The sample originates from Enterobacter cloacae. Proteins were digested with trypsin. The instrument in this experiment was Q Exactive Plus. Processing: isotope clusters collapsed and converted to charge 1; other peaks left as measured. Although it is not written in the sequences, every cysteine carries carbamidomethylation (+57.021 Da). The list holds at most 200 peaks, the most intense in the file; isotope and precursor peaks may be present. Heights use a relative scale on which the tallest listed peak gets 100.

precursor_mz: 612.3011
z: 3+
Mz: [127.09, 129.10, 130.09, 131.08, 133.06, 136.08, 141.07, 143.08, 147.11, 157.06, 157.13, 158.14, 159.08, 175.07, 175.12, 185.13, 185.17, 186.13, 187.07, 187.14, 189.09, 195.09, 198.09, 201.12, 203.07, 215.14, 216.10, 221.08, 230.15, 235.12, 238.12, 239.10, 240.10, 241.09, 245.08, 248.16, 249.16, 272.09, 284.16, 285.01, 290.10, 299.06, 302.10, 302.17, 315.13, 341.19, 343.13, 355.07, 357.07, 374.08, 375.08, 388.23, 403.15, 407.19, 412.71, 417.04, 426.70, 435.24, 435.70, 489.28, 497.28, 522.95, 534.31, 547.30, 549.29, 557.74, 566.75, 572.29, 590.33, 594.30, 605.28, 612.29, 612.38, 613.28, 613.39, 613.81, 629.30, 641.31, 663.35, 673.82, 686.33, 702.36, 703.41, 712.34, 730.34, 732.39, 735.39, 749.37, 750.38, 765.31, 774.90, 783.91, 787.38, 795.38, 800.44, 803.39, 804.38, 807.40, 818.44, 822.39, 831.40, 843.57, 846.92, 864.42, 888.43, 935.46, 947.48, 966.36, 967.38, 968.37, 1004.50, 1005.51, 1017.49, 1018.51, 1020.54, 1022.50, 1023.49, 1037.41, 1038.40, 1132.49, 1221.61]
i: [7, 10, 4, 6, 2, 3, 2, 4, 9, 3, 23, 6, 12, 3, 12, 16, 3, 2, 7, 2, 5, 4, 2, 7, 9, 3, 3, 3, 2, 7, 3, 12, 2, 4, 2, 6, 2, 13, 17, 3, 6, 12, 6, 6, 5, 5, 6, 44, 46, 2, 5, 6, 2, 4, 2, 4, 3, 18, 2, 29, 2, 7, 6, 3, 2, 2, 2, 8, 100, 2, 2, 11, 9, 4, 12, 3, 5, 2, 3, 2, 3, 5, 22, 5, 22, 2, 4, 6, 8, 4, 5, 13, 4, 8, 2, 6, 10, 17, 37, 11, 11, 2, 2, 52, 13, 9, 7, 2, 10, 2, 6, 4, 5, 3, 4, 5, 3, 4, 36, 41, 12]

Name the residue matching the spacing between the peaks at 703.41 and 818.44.
With a residue mass of 115.03, aspartate (D) matches the gap of 115.03.

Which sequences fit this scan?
{"AATRGDGTTGEDITTNVR": 0.99}

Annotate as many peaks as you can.
b2 (143.08) | y1 (175.12) | int GED (302.10) | y3 (388.23) | int TGED (403.15) | b9-H2O²⁺ (407.19) | b10-H2O²⁺ (435.70) | y4 (489.28) | b12-H2O²⁺ (557.74) | b12²⁺ (566.75) | b6 (572.29) | y5 (590.33) | b7 (629.30) | b14²⁺ (673.82) | a8 (702.36) | y6 (703.41) | b8-H2O (712.34) | b8 (730.34) | y15-H2O²⁺ (787.38) | y7-H2O (800.44) | y7 (818.44) | b17-NH3²⁺ (822.39) | b9 (831.40) | y16²⁺ (846.92) | b10 (888.43) | y8 (947.48) | y9 (1004.50) | y9 13C (1005.51) | b11 (1017.49) | b12 (1132.49)